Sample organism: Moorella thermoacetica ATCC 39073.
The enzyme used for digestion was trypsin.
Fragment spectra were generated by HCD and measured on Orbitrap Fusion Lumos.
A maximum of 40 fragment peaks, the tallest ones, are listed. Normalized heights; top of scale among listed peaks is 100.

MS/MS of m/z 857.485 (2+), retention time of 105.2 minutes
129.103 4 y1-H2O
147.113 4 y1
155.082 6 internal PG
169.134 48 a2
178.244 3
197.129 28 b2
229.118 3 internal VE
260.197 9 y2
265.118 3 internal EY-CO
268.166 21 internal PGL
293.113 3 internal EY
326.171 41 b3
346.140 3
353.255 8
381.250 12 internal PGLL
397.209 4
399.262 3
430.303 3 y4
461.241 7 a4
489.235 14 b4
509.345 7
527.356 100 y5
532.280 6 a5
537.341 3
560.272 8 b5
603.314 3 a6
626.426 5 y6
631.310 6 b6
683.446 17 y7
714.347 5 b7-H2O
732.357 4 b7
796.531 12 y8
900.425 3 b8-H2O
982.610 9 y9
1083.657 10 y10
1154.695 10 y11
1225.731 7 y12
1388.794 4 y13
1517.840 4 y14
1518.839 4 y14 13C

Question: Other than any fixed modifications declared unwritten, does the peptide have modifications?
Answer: No, nothing to report.

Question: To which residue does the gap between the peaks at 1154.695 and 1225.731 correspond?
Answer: The two peaks differ by 71.036; this matches alanine (A), residue mass 71.037.

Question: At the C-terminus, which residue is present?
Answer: K, that is, lysine.

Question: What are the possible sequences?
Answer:
  PVEYAATWLGVPGLLK: 0.99

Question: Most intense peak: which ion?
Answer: Peak at m/z 527.356, assigned y5: the last 5 residues (PGLLK), charge 1+.